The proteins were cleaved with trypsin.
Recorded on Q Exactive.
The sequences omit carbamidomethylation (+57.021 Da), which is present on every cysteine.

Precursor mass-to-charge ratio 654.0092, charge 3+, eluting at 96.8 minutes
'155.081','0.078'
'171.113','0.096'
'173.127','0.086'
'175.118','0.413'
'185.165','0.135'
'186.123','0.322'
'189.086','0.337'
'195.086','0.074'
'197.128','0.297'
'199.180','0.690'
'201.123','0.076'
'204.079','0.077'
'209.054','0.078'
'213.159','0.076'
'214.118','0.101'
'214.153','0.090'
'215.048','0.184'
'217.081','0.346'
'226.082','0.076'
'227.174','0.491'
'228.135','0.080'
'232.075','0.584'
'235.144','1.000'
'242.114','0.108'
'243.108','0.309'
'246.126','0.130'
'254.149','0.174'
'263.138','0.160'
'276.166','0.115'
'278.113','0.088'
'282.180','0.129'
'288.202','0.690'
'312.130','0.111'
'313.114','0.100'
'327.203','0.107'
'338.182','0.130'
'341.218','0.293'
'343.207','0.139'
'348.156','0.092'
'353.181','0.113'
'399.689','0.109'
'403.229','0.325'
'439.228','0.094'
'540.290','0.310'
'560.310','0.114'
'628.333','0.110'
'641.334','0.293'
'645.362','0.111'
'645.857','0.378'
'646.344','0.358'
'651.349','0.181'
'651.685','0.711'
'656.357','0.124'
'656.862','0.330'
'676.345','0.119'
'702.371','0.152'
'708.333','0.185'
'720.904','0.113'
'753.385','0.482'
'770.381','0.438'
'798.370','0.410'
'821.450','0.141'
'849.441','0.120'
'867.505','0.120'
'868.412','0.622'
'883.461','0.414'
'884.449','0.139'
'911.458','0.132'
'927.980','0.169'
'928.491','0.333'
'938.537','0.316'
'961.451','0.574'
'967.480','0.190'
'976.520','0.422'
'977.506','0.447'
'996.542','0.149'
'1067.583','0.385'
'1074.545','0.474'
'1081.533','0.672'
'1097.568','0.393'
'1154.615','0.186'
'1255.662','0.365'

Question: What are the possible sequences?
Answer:
1. VYNQSLTGTLIETHGAQK | 99%

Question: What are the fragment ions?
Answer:
403.229,y4
540.290,y5
641.334,y6
770.381,y7
883.461,y8
996.542,y9
1154.615,y11
1255.662,y12
628.333,y12(2+)
849.441,y16(2+)
263.138,b2
235.144,a2
Probably co-isolated: LLNVDNTVTYR [z=2] - y1 175.118, b2 227.174, y2 338.182, b3 341.218, y3 439.228, y6 753.385, y7 868.412, y8 967.480